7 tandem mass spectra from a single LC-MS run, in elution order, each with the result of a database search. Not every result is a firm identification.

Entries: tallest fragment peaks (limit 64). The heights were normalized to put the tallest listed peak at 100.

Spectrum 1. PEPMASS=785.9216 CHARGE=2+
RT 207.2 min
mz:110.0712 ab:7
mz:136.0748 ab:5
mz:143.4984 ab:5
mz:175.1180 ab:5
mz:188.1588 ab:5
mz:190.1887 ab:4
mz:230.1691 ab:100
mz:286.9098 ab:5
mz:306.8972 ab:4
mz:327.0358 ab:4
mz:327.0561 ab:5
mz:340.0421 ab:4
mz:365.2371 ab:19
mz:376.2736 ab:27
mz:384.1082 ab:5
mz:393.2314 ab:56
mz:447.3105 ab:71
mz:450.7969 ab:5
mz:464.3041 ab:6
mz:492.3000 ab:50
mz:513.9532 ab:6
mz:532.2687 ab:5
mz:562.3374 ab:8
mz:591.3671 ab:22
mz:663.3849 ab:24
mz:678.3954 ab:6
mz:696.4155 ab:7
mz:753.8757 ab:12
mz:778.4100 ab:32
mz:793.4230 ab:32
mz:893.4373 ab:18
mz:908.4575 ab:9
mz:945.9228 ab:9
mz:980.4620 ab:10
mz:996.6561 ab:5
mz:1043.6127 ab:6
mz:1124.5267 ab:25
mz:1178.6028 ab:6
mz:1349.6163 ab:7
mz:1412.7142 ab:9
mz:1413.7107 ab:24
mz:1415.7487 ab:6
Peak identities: 376.2736 [y1]; 447.3105 [y2]; 562.3374 [y3]; 663.3849 [y4]; 778.4100 [y5]; 893.4373 [y6]; 980.4620 [y7]; 1178.6028 [y9]; 393.2314 [b1]; 492.3000 [b2]; 591.3671 [b3]; 678.3954 [b4]; 793.4230 [b5]; 908.4575 [b6]; 1124.5267 [b8]; 365.2371 [a1]; 464.3041 [a2]; 136.0748 [Y immonium]; 230.1691 [cleaved tag]
Suggested sequence: (tmt)-YVVSN(deam)DTDAK(tmt)
Certainty: 0.99
Alternatives: none

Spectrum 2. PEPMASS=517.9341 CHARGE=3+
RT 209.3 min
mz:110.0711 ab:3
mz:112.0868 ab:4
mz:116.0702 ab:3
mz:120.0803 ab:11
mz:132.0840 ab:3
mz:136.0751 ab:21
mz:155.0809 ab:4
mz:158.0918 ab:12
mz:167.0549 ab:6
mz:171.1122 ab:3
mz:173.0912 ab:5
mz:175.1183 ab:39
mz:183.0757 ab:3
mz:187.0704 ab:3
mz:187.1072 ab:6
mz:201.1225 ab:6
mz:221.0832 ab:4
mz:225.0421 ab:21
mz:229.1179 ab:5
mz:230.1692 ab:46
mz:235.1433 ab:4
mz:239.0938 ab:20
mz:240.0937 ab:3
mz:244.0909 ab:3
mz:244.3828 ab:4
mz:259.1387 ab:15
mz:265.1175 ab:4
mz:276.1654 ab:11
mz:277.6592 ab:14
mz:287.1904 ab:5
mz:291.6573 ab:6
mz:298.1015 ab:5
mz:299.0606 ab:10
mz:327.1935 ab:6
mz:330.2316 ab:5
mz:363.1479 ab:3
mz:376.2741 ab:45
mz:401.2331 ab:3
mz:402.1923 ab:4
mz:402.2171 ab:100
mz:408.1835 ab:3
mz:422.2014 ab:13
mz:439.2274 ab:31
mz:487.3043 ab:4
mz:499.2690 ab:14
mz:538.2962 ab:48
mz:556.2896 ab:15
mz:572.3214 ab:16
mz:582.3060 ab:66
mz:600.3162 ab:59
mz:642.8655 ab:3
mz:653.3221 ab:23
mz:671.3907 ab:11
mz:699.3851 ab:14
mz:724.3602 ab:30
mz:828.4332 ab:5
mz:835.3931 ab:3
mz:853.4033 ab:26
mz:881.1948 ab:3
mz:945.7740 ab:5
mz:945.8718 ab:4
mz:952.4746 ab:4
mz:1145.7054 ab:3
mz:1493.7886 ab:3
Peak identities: 175.1183 [y1]; 276.1654 [y2]; 439.2274 [y3]; 538.2962 [y4]; 653.3221 [y5]; 724.3602 [y6]; 853.4033 [y7]; 952.4746 [y8]; 287.1904 [b1]; 402.2171 [b2]; 499.2690 [b3]; 600.3162 [b4]; 699.3851 [b5]; 828.4332 [b6]; 158.0918 [y1-NH3]; 259.1387 [y2-NH3]; 422.2014 [y3-NH3]; 835.3931 [y7-H2O]; 582.3060 [b4-H2O]; 572.3214 [a4]; 671.3907 [a5]; 187.0704 [internal AD]; 201.1225 [internal TV]; 229.1179 [internal VE]; 265.1175 [internal YT]; 112.0868 [R-NH3 immonium]; 136.0751 [Y immonium]; 230.1692 [cleaved tag]
Suggested sequence: (tmt)-GN(deam)PTVEADVYTR
Certainty: 0.99
Alternatives: none

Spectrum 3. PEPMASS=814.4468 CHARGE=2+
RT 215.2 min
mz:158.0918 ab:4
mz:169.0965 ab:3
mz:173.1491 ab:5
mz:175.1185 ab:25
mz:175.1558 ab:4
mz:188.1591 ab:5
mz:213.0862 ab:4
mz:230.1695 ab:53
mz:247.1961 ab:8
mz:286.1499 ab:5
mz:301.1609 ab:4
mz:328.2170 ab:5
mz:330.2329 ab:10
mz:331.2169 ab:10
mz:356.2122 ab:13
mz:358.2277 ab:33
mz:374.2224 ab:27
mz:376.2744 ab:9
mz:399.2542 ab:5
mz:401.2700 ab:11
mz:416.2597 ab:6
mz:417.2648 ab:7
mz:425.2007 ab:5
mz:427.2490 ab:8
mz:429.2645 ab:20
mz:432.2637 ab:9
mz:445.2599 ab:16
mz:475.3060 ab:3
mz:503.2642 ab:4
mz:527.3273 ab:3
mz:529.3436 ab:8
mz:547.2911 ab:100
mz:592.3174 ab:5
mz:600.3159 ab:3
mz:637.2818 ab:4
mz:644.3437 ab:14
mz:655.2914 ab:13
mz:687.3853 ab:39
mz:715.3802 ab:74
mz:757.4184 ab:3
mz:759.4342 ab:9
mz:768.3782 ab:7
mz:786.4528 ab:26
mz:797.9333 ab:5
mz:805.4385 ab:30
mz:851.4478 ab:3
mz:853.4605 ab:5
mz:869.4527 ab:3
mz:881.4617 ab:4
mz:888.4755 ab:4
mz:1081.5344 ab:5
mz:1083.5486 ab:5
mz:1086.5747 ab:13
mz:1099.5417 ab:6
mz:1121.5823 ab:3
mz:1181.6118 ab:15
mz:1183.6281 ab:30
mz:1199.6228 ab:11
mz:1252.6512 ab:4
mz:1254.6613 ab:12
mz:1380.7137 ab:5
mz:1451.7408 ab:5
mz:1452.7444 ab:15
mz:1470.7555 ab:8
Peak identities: 175.1185 [y1]; 416.2597 [y3]; 529.3436 [y4]; 759.4342 [y6]; 888.4755 [y7]; 1086.5747 [y9]; 1199.6228 [y10]; 600.3159 [y10++]; 358.2277 [b1]; 429.2645 [b2]; 869.4527 [b6]; 1099.5417 [b8]; 158.0918 [y1-NH3]; 286.1499 [y2-NH3]; 1181.6118 [y10-H2O]; 1252.6512 [y11-H2O]; 851.4478 [b6-H2O]; 1081.5344 [b8-H2O]; 330.2329 [a1]; 401.2700 [a2]; 805.4385 [prec-H2O++]; 230.1695 [cleaved tag]
Suggested sequence: (tmt)-QAP(ox)PTETEILQR
Certainty: 0.40
Alternatives: none

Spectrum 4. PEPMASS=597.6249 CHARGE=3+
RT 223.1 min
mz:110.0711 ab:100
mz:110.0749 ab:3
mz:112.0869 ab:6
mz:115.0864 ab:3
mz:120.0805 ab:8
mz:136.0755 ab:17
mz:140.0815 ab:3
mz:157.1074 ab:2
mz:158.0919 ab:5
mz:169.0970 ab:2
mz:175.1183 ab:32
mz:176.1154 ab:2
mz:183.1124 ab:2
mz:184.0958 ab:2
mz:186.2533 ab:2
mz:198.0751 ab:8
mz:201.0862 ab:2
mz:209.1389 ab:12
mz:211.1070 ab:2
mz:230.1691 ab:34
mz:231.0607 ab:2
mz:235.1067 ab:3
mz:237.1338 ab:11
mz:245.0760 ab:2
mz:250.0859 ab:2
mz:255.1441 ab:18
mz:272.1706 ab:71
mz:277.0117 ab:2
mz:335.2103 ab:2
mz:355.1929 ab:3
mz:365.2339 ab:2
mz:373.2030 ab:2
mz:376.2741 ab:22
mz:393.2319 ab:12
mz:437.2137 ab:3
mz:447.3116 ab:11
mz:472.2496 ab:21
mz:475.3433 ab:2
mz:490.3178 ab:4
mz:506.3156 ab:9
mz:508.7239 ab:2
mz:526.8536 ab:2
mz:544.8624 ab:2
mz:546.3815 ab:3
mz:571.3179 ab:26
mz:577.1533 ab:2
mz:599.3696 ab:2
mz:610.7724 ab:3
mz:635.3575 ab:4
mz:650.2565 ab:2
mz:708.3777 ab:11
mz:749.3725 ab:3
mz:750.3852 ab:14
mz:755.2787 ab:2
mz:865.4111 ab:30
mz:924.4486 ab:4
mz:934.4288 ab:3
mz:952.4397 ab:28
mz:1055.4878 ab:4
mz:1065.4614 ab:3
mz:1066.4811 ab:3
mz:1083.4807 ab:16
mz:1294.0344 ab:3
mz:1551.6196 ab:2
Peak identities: 175.1183 [y1]; 272.1706 [y2]; 472.2496 [y4]; 571.3179 [y5]; 708.3777 [y6]; 393.2319 [b1]; 506.3156 [b2]; 635.3575 [b3]; 750.3852 [b4]; 865.4111 [b5]; 952.4397 [b6]; 1083.4807 [b7]; 610.7724 [b8++]; 157.1074 [y1-H2O]; 158.0919 [y1-NH3]; 255.1441 [y2-NH3]; 934.4288 [b6-H2O]; 365.2339 [a1]; 924.4486 [a6]; 1055.4878 [a7]; 201.0862 [internal AE]; 209.1389 [internal HV-CO]; 231.0607 [internal DD]; 237.1338 [internal HV]; 245.0760 [internal ED]; 437.2137 [internal HVAE]; 110.0711 [H immonium]; 112.0869 [R-NH3 immonium]; 136.0755 [Y immonium]; 230.1691 [cleaved tag]
Suggested sequence: (tmt)-YLEDDSMHVAEPR
Certainty: 0.99
Alternatives: none

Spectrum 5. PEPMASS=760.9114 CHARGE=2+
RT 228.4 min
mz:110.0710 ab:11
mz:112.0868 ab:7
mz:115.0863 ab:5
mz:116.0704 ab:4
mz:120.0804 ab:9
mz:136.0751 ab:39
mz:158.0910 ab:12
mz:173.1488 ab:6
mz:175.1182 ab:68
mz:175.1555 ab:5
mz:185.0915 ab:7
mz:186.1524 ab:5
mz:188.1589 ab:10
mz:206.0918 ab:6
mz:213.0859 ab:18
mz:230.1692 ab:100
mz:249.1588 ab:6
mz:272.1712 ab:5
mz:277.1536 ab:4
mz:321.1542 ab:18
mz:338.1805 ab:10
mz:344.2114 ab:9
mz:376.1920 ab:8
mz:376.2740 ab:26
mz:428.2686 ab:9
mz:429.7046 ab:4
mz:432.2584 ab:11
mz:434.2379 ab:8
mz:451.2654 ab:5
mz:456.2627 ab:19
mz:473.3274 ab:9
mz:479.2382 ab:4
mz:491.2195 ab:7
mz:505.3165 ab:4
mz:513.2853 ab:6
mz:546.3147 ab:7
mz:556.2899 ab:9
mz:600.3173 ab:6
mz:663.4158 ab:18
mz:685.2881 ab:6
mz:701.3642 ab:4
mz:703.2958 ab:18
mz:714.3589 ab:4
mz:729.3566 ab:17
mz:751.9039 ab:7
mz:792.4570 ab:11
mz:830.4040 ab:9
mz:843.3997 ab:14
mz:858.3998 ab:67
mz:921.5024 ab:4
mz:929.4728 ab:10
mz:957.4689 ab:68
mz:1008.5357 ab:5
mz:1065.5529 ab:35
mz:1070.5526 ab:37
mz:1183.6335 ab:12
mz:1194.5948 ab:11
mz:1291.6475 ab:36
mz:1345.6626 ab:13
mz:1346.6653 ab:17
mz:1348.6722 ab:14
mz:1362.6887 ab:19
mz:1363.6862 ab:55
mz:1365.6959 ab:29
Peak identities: 175.1182 [y1]; 338.1805 [y2]; 451.2654 [y3]; 663.4158 [y5]; 792.4570 [y6]; 921.5024 [y7]; 1008.5357 [y8]; 1065.5529 [y9]; 1194.5948 [y10]; 456.2627 [b2]; 513.2853 [b3]; 600.3173 [b4]; 729.3566 [b5]; 858.3998 [b6]; 957.4689 [b7]; 1070.5526 [b8]; 1183.6335 [b9]; 158.0910 [y1-NH3]; 321.1542 [y2-NH3]; 434.2379 [y3-NH3]; 428.2686 [a2]; 701.3642 [a5]; 830.4040 [a6]; 929.4728 [a7]; 751.9039 [prec-H2O++]; 249.1588 [internal LY-CO]; 277.1536 [internal LY]; 112.0868 [R-NH3 immonium]; 136.0751 [Y immonium]; 230.1692 [cleaved tag]
Suggested sequence: (tmt)-PEGSEEVILYR
Certainty: 0.99
Alternatives: none

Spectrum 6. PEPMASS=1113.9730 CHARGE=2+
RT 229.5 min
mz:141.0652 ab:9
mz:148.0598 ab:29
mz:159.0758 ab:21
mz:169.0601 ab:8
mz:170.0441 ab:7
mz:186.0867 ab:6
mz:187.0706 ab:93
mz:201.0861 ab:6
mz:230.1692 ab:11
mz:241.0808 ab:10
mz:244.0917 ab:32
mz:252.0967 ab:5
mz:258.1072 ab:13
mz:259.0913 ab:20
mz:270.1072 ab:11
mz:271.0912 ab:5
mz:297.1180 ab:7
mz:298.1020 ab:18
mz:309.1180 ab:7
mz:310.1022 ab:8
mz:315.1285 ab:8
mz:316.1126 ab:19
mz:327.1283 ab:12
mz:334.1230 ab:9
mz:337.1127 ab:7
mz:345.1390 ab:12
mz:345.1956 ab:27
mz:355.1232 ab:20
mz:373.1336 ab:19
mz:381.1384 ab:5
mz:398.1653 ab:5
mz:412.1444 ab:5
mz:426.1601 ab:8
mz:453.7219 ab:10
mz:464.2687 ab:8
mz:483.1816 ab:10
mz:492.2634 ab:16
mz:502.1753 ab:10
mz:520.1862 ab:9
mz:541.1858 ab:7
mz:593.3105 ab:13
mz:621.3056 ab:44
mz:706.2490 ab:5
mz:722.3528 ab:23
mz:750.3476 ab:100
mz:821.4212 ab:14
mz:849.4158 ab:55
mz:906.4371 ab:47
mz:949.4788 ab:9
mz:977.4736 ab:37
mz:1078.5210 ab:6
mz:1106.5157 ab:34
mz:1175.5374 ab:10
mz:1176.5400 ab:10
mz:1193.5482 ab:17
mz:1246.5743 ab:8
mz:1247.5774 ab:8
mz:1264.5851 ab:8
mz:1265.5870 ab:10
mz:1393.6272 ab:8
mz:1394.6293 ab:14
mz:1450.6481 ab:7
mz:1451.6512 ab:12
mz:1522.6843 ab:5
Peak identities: 148.0598 [y1]; 334.1230 [y3]; 520.1862 [y5]; 706.2490 [y7]; 345.1956 [b1]; 492.2634 [b2]; 621.3056 [b3]; 750.3476 [b4]; 849.4158 [b5]; 906.4371 [b6]; 977.4736 [b7]; 1106.5157 [b8]; 1193.5482 [b9]; 1264.5851 [b10]; 1393.6272 [b11]; 1450.6481 [b12]; 259.0913 [y2-H2O]; 316.1126 [y3-H2O]; 502.1753 [y5-H2O]; 1175.5374 [b9-H2O]; 1246.5743 [b10-H2O]; 464.2687 [a2]; 593.3105 [a3]; 722.3528 [a4]; 821.4212 [a5]; 949.4788 [a7]; 1078.5210 [a8]; 141.0652 [internal SA-H2O]; 159.0758 [internal SA]; 169.0601 [internal EG-H2O]; 186.0867 [internal GAG]; 187.0706 [internal EG]; 201.0861 [internal AE]; 244.0917 [internal GEG]; 258.1072 [internal GAE]; 315.1285 [internal EGAG]; 345.1390 [internal GAES]; 373.1336 [internal GEGE]; 230.1692 [cleaved tag]; 1176.5400 [b9-H2O 13C]; 1247.5774 [b10-H2O 13C]; 1265.5870 [b10 13C]; 1451.6512 [b12 13C]
Suggested sequence: (tmt)-DFEEVGAESAEGAGEGEGEE
Certainty: 0.99
Alternatives: none

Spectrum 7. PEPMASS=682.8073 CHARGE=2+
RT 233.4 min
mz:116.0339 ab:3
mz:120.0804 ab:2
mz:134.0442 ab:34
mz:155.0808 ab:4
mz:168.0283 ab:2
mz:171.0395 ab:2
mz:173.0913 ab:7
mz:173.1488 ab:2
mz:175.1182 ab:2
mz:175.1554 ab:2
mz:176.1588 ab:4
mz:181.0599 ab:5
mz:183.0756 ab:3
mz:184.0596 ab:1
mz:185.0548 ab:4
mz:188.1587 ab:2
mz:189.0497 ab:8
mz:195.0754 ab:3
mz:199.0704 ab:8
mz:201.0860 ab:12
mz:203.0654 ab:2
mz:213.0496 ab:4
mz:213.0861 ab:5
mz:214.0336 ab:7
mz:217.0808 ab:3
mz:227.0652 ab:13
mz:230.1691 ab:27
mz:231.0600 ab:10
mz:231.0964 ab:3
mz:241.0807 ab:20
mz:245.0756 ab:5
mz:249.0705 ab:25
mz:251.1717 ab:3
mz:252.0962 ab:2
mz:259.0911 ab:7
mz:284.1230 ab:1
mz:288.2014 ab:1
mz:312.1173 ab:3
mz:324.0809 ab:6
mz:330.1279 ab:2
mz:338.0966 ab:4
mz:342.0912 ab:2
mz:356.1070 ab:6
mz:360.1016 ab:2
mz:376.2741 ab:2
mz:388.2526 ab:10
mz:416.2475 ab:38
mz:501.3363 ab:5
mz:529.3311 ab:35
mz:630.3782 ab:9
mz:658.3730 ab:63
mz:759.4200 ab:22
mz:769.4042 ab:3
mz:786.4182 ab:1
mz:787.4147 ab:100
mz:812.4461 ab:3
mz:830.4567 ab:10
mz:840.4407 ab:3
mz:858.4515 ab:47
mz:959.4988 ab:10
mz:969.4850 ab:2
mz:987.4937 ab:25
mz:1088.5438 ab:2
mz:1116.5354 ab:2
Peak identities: 134.0442 [y1]; 249.0705 [y2]; 416.2475 [b1]; 529.3311 [b2]; 658.3730 [b3]; 787.4147 [b4]; 858.4515 [b5]; 987.4937 [b6]; 1116.5354 [b7]; 116.0339 [y1-H2O]; 231.0600 [y2-H2O]; 360.1016 [y3-H2O]; 769.4042 [b4-H2O]; 840.4407 [b5-H2O]; 969.4850 [b6-H2O]; 388.2526 [a1]; 501.3363 [a2]; 630.3782 [a3]; 759.4200 [a4]; 830.4567 [a5]; 959.4988 [a6]; 1088.5438 [a7]; 173.0913 [internal EA-CO]; 183.0756 [internal EA-H2O]; 201.0860 [internal EA]; 217.0808 [internal ED-CO]; 227.0652 [internal ED-H2O]; 231.0964 [internal EE-CO]; 241.0807 [internal EE-H2O]; 245.0756 [internal ED]; 259.0911 [internal EE]; 312.1173 [internal EEA-H2O]; 330.1279 [internal EEA]; 230.1691 [cleaved tag]
Suggested sequence: (tmt)-WLEEAEEDD
Certainty: 0.99
Alternatives: none

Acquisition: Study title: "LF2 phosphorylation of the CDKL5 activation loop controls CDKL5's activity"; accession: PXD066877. The sample comes from Chlamydomonas reinhardtii. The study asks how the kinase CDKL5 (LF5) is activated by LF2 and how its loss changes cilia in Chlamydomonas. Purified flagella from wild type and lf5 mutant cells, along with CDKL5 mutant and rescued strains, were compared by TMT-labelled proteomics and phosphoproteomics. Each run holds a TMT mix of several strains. Experimental condition: method: TMT 6-plex, Q Exactive Plus. The peptides come from proteins digested with trypsin. The method of fragmentation was HCD.